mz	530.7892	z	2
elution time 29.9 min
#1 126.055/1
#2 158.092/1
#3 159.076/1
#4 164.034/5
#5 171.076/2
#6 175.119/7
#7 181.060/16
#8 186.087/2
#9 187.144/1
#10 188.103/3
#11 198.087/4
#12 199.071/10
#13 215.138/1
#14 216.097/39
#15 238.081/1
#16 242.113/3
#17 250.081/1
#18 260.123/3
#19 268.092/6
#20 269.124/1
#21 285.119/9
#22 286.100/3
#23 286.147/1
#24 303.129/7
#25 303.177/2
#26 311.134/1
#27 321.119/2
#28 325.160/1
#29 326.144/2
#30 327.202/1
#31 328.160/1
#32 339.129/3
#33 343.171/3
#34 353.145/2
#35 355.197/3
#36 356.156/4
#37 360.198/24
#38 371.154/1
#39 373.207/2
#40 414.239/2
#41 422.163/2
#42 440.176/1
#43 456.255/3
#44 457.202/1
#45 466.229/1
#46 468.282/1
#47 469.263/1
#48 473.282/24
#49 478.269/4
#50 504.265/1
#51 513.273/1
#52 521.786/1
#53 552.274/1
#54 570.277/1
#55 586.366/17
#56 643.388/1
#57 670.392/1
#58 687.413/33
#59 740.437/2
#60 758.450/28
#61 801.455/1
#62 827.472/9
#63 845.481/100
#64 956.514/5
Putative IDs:
1. SQSATLLGQR [99%]
Molecular formula: C43H77N15O16 | Calculated monoisotopic mass: 1059.5673 Da | Mass error: -3.2 ppm | Explained intensity: 85% | Cleavages seen: 8 of 9 | Measured neutral mass: 1059.564 Da
Assignments: 158.092 = y1-17, 159.076 = internal SA, 175.119 = y1, 186.087 = internal GQ, 187.144 = internal TL-28, 188.103 = a2, 198.087 = b2-18, 199.071 = b2-17, 215.138 = internal TL, 216.097 = b2, 242.113 = internal SAT-18, 260.123 = internal SAT, 285.119 = b3-18, 286.100 = b3-17, 286.147 = y2-17, 303.129 = b3, 303.177 = y2, 343.171 = y3-17, 356.156 = b4-18, 360.198 = y3, 373.207 = internal SATL, 414.239 = y8-18^2, 456.255 = y4-17, 457.202 = b5-18, 473.282 = y4, 478.269 = y9-18^2, 521.786 = precursor-18^2, 586.366 = y5, 670.392 = y6-17, 687.413 = y6, 740.437 = y7-18, 758.450 = y7, 827.472 = y8-18, 845.481 = y8, 956.514 = y9-17

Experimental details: The biological material was derived from Homo sapiens. Which fragmentation method? HCD.